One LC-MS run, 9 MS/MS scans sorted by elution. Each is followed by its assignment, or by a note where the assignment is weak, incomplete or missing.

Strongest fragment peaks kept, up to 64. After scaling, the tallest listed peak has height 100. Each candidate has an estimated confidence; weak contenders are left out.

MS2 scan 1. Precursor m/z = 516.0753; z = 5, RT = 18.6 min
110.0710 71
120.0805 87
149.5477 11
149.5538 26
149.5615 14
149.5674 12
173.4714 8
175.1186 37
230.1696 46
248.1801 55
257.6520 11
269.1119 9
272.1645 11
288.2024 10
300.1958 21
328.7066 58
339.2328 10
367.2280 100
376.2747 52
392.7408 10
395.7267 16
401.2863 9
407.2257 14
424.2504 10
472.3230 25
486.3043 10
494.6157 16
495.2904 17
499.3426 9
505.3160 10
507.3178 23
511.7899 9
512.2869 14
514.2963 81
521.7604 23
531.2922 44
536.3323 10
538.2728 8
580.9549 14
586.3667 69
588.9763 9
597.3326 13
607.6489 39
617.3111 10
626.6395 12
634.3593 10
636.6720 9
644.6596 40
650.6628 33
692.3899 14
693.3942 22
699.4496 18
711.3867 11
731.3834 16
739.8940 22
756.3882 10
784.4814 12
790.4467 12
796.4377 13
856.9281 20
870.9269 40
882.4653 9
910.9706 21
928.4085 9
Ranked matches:
- [TMT6plex]-HFIEGGDLGNREE[Carbamidomethyl]HINALIR (40%)
- [TMT6plex]-HFIEGGDLGNRE[Carbamidomethyl]EHINALIR (20%)
- [TMT6plex]-HFIEGGDLGNREEH[Carbamidomethyl]INALIR (5%)
Same sequence; the site is what is uncertain.
Neutral mass: 2575.340 Da
Annotated peaks, taking the likeliest candidate:
| m/z | ion |
|---|---|
| 367.23 | b1 |
| 120.08 | immonium F |
| 514.30 | b2 |
| 110.07 | immonium H |
| 586.37 | y5 |
| 230.17 | whole tag |
| 531.29 | y13^3 |
| 870.93 | b13^2 |
| 607.65 | y16^3 |
| 175.12 | y1 |
| 650.66 | y17^3 |
| 472.32 | y4 |
| 739.89 | y12^2 |
| 910.97 | y16^2 |
| 699.45 | y6 |
| 731.38 | y12-NH3^2 |
| 407.23 | b5^2 |
| 580.95 | b13^3 |
| 796.44 | y13^2 |
| 626.64 | b14^3 |
| 257.65 | b2^2 |
| 711.39 | y11^2 |
| 486.30 | a2 |
| 339.23 | a1 |
| 288.20 | y2 |
| 511.79 | y8^2 |
| 882.47 | y15^2 |
| 401.29 | y3 |

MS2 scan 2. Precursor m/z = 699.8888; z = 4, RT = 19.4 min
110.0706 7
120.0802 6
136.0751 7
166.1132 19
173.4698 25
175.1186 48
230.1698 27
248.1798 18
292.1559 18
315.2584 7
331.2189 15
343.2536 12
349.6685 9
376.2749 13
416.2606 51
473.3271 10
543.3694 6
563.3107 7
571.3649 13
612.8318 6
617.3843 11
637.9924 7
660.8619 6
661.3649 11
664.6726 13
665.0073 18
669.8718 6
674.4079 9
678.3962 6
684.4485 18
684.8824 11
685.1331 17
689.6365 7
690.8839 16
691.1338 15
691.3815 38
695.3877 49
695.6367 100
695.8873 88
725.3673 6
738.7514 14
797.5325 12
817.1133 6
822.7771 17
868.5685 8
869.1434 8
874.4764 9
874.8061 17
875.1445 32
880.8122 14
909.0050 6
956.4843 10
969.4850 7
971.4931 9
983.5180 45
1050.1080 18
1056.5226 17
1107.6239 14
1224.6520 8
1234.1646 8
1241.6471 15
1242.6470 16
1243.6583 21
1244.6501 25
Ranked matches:
- [TMT6plex]-EIVILAPETGK[TMT6plex]PIAADDHDRR, carrying a sodium ion in place of a proton (+21.982 Da) at an undetermined site (40%)
Neutral mass: 2795.526 Da
Annotated peaks:
| m/z | ion |
|---|---|
| 695.64 | prec-NH3^4 |
| 695.89 | prec-NH3^4+i |
| 695.39 | prec-H2O^4 |
| 175.12 | y1 |
| 875.14 | b20^3+i |
| 230.17 | whole tag |
| 166.11 | y2^2 |
| 292.16 | y4^2 |
| 684.45 | b4 |
| 1050.11 | b16^2 |
| 874.81 | b20^3 |
| 822.78 | b19^3 |
| 331.22 | y2 |
| 1107.62 | b17^2 |
| 571.36 | b3 |
| 797.53 | b5 |
| 956.48 | y15-NH3^2 |
| 349.67 | y5^2 |
| 1224.65 | b19-H2O^2 |
| 868.57 | b6 |
| 110.07 | immonium H |
| 543.37 | a3 |

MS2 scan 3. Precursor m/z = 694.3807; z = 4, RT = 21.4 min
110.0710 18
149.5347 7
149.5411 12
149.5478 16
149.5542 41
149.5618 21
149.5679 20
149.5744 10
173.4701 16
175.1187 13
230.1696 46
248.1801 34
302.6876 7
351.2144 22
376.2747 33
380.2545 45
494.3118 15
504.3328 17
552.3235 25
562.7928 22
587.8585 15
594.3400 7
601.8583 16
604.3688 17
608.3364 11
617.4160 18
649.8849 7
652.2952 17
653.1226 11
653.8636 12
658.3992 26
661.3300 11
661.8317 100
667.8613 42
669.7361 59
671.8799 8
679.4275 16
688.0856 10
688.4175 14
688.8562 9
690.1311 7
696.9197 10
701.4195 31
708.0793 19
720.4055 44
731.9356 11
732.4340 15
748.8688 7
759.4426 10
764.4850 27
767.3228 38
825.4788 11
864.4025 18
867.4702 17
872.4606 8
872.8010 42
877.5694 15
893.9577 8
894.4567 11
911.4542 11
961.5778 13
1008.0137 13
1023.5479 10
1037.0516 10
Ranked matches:
- [TMT6plex]-C[Carbamidomethyl]FDDK[TMT6plex]PLPPEELDNIK[TMT6plex]R isolated at M+1 (99%)
Intensity explained: 32% | Neutral mass: 2773.494 Da (M+1 peak)
Annotated peaks:
| m/z | ion |
|---|---|
| 669.74 | y13^3 |
| 230.17 | whole tag |
| 380.25 | y4^2 |
| 720.41 | y10^2 |
| 667.86 | b7^2 |
| 767.32 | b4 |
| 562.79 | b5^2 |
| 708.08 | y14^3 |
| 652.30 | b3 |
| 494.31 | y6^2 |
| 175.12 | y1 |
| 1008.01 | b13^2 |
| 825.48 | y12^2 |
| 894.46 | b11^2+i |
| 893.96 | b11^2 |
| 671.88 | y9^2 |

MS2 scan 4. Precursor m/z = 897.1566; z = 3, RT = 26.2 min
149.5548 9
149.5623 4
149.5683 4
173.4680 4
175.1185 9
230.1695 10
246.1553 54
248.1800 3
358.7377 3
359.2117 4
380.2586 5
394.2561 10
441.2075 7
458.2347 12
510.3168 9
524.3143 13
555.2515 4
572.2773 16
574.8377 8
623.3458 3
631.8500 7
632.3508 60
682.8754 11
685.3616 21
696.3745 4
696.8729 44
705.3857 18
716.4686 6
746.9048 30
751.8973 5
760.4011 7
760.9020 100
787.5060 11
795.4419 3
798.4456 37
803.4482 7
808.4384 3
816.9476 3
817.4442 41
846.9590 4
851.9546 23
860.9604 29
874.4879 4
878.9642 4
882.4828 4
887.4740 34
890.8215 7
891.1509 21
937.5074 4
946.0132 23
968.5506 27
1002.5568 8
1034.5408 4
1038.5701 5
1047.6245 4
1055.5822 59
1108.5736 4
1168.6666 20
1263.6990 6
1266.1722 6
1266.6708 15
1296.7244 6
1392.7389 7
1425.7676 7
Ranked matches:
- [TMT6plex]-EK[TMT6plex]APYTDEQLSAVLLNPDAR isolated at M+1 (99%)
Intensity explained: 81% | Neutral mass: 2688.448 Da (M+1 peak)
Annotated peaks:
| m/z | ion |
|---|---|
| 760.90 | b9^2 |
| 632.35 | b7^2 |
| 1055.58 | y10 |
| 246.16 | y2 |
| 696.87 | b8^2 |
| 817.44 | b10^2 |
| 798.45 | y7 |
| 887.47 | b12-H2O^2 |
| 860.96 | b11^2 |
| 968.55 | y9 |
| 851.95 | b11-H2O^2 |
| 946.01 | b13^2 |
| 685.36 | y6 |
| 891.15 | prec-NH3^3 |
| 1168.67 | y11 |
| 572.28 | y5 |
| 524.31 | b5^2 |
| 458.23 | y4 |
| 787.51 | b3 |
| 394.26 | b3^2 |
| 230.17 | whole tag |
| 175.12 | y1 |
| 1002.56 | b14^2 |
| 574.84 | b6^2 |
| 441.21 | y4-NH3 |
| 1425.77 | y13 |
| 890.82 | prec-H2O^3 |
| 1392.74 | b8 |
| 1296.72 | y12 |
| 716.47 | b2 |
| 1263.70 | b7 |
| 751.90 | b9-H2O^2 |
| 1047.62 | b5 |
| 359.21 | b1 |
| 555.25 | y5-NH3 |
| 937.51 | b13-NH3^2 |
| 808.44 | b10-H2O^2 |
| 358.74 | b2^2 |
| 623.35 | b7-H2O^2 |

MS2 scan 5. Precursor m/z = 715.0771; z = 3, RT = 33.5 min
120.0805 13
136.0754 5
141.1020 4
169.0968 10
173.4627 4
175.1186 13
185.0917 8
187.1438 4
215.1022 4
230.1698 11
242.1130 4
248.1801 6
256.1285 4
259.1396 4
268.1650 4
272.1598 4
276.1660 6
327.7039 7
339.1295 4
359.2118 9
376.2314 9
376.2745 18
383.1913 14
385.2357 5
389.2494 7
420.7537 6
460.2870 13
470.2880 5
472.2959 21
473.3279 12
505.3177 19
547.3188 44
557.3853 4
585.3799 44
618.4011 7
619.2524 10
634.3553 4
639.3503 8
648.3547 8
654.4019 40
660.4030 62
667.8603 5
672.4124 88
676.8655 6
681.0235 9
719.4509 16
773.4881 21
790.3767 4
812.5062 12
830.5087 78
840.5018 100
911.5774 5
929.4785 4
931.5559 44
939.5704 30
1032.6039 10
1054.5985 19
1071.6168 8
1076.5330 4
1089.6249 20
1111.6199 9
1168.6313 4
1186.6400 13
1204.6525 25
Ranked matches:
- [TMT6plex]-ELISPAVN[Deamidated]GTTGILSAITR (99%)
Precursor mass error: -0.2 ppm | Intensity explained: 79% | Neutral mass: 2142.209 Da
Annotated peaks:
| m/z | ion |
|---|---|
| 840.50 | b6 |
| 672.41 | b4 |
| 830.51 | y8 |
| 660.40 | y6 |
| 585.38 | b3 |
| 547.32 | y5 |
| 931.56 | y9 |
| 654.40 | b4-H2O |
| 939.57 | b7 |
| 1204.65 | y12 |
| 773.49 | y7 |
| 472.30 | b2 |
| 1089.62 | y11 |
| 1054.60 | b8 |
| 383.19 | internal-PAVN[Deamidated] |
| 460.29 | y4 |
| 1186.64 | y12-H2O |
| 175.12 | y1 |
| 812.51 | a6 |
| 230.17 | whole tag |
| 1032.60 | y10 |
| 169.10 | internal-PA |
| 1111.62 | b9 |
| 359.21 | b1 |
| 185.09 | internal-SP |
| 1071.62 | y11-H2O |
| 389.25 | y3 |
| 276.17 | y2 |
| 911.58 | a7 |
| 141.10 | internal-PA-CO |
| 256.13 | internal-SPA |
| 259.14 | y2-NH3 |
| 215.10 | internal-VN[Deamidated] |
| 268.17 | internal-PAV |
| 557.39 | a3 |
| 272.16 | internal-TGI |

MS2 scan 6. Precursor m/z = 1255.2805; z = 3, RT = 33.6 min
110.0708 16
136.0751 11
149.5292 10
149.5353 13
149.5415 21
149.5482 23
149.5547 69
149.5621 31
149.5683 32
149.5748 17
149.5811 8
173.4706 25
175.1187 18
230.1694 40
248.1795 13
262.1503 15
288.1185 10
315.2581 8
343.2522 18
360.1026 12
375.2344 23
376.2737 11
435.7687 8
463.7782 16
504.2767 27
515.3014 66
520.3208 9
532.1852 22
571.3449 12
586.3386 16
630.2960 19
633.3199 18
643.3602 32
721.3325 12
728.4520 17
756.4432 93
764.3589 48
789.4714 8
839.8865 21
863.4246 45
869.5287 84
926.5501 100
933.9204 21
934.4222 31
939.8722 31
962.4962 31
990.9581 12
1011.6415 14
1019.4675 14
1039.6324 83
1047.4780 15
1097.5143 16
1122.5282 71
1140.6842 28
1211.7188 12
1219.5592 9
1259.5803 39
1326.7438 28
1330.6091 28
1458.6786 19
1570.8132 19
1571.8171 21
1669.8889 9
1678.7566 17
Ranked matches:
- [TMT6plex]-LGDAGLLGITADEDVGGLGMGYQAHC[Carbamidomethyl]VVMEELSR isolated at M+1 (99%)
Intensity explained: 73% | Neutral mass: 3762.820 Da (M+1 peak)
Annotated peaks:
| m/z | ion |
|---|---|
| 926.55 | b8 |
| 756.44 | b6 |
| 869.53 | b7 |
| 1039.63 | b9 |
| 1122.53 | y9 |
| 515.30 | b3 |
| 764.36 | y6 |
| 863.42 | y7 |
| 230.17 | whole tag |
| 1259.58 | y10 |
| 643.36 | b5 |
| 934.42 | y16^2+i |
| 962.50 | y8 |
| 1140.68 | b10 |
| 1326.74 | b12 |
| 504.28 | y4 |
| 375.23 | y3 |
| 839.89 | y14^2 |
| 933.92 | y16^2 |
| 1571.82 | b14+i |
| 1570.81 | b14 |
| 630.30 | y10^2 |
| 1458.68 | y12 |
| 175.12 | y1 |
| 343.25 | b1 |
| 633.32 | y5 |
| 728.45 | a6 |
| 1678.76 | y14 |
| 110.07 | immonium H |
| 586.34 | b4 |
| 1047.48 | y19^2 |
| 262.15 | y2 |
| 1011.64 | a9 |
| 360.10 | internal-DED |
| 1211.72 | b11 |
| 721.33 | y12-NH3^2 |
| 136.08 | immonium Y |
| 288.12 | internal-TAD |
| 1669.89 | b15 |
| 315.26 | a1 |

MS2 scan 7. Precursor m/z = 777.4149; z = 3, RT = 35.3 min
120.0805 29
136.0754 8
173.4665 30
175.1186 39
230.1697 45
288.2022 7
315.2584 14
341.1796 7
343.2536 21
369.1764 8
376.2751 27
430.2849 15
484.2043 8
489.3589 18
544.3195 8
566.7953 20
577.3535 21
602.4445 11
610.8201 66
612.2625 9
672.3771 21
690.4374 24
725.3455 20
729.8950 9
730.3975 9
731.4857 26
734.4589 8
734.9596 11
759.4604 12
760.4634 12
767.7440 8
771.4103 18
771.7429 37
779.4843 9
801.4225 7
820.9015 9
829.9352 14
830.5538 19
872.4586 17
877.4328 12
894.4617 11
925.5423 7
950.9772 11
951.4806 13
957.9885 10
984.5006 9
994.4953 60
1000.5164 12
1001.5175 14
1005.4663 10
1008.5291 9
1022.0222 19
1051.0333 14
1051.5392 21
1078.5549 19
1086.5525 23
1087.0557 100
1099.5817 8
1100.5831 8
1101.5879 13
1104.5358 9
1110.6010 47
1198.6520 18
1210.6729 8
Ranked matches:
- [TMT6plex]-LSFISFADVVQAEQQQLR + a sodium ion in place of a proton (+21.982 Da) (site open) (90%)
Neutral mass: 2329.223 Da
Annotated peaks:
| m/z | ion |
|---|---|
| 994.50 | y17^2 |
| 230.17 | whole tag |
| 175.12 | y1 |
| 771.74 | prec-NH3^3 |
| 120.08 | immonium F |
| 690.44 | b4 |
| 577.35 | b3 |
| 672.38 | y5 |
| 343.25 | b1 |
| 1198.65 | y10 |
| 771.41 | prec-H2O^3 |
| 872.46 | y7 |
| 430.28 | b2 |
| 315.26 | a1 |
| 1001.52 | y8+i |
| 951.48 | y16^2+i |
| 1000.52 | y8 |
| 759.46 | b5-H2O |
| 950.98 | y16^2 |
| 820.90 | y14^2 |
| 1100.58 | y9+i |
| 1099.58 | y9 |
| 544.32 | y4 |
| 801.42 | y6 |
| 288.20 | y2 |

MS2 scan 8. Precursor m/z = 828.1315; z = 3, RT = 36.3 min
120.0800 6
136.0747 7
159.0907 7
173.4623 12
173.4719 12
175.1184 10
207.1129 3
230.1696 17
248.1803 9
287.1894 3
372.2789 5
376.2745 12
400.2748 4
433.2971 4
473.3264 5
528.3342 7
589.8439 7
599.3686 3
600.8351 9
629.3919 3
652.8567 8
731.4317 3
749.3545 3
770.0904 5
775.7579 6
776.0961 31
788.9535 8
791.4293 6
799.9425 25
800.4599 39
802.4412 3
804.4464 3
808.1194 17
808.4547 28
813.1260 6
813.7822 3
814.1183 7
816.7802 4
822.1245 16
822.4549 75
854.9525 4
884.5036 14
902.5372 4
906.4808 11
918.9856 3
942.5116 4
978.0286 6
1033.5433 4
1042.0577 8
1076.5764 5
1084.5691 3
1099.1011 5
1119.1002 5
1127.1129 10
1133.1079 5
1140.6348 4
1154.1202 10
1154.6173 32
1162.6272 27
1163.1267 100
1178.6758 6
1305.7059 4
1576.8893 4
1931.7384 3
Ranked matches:
- [TMT6plex]-GIQAAVDAVVEYLQQNK[TMT6plex]R with a sodium ion in place of a proton (+21.982 Da) (unlocalised) (90%)
Neutral mass: 2481.373 Da
Annotated peaks:
| m/z | ion |
|---|---|
| 822.45 | prec-NH3^3 |
| 1154.62 | b17^2 |
| 230.17 | whole tag |
| 822.12 | prec-H2O^3 |
| 906.48 | b7 |
| 175.12 | y1 |
| 788.95 | y11^2 |
| 1042.06 | y16^2 |
| 528.33 | b3 |
| 589.84 | y7^2 |
| 136.07 | immonium Y |
| 1178.68 | y7 |
| 978.03 | y15^2 |
| 1076.58 | b9 |
| 372.28 | a2 |
| 400.27 | b2 |
| 942.51 | y14^2 |
| 1033.54 | y16-NH3^2 |
| 902.54 | y5 |
| 1576.89 | y11 |
| 287.19 | b1 |
| 599.37 | b4 |
| 629.39 | y3-NH3 |

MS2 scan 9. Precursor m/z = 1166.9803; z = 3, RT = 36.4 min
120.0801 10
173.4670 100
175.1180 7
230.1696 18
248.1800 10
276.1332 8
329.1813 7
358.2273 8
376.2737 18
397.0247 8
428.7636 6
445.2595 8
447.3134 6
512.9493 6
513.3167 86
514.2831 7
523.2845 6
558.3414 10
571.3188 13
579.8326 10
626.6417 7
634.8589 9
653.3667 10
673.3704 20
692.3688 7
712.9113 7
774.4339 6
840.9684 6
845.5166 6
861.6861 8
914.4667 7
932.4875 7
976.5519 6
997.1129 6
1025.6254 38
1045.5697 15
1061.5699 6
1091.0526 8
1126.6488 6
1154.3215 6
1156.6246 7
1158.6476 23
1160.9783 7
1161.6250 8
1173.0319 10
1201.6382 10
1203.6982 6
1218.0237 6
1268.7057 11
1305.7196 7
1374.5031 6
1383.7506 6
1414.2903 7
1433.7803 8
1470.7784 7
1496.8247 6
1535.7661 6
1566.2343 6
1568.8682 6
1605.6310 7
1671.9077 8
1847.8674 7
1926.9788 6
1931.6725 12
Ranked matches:
- [TMT6plex]-QSIN[Deamidated]SATLLFQLAQALALDQDPK[TMT6plex]PAVER isolated at M+2 (90%)
Intensity explained: 47% | Neutral mass: 3497.919 Da (M+2 peak)
Annotated peaks:
| m/z | ion |
|---|---|
| 513.32 | y7^2 |
| 1025.63 | y7 |
| 1158.65 | b9 |
| 673.37 | b4 |
| 230.17 | whole tag |
| 1045.57 | b8 |
| 571.32 | y5 |
| 1268.71 | y9 |
| 558.34 | b3 |
| 120.08 | immonium F |
| 634.86 | y9^2 |
| 276.13 | internal-FQ |
| 1161.63 | y19-NH3^2 |
| 445.26 | b2 |
| 1433.78 | b11 |
| 358.23 | b1 |
| 175.12 | y1 |
| 914.47 | b7-H2O |
| 692.37 | y10^2 |
| 932.49 | b7 |
| 1305.72 | b10 |
| 1383.75 | y10 |
| 840.97 | y13^2 |
| 1496.82 | y11 |

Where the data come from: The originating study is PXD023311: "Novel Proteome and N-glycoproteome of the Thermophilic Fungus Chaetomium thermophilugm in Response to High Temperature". This one is from Thermochaetoides thermophila. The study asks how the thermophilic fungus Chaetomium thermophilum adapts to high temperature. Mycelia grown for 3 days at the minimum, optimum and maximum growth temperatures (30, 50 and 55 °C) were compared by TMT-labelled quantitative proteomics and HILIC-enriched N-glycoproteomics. Conditions of this sample: strain: CGMCC 3.17990; material: mycelium; medium: CCM medium; time: 3 days growth; temperature: 30, 50 and 55 °C mixed in one TMT set; fraction: 16. Protein cleavage by trypsin. Fragmentation was carried out by HCD, with Q Exactive Plus as the instrument.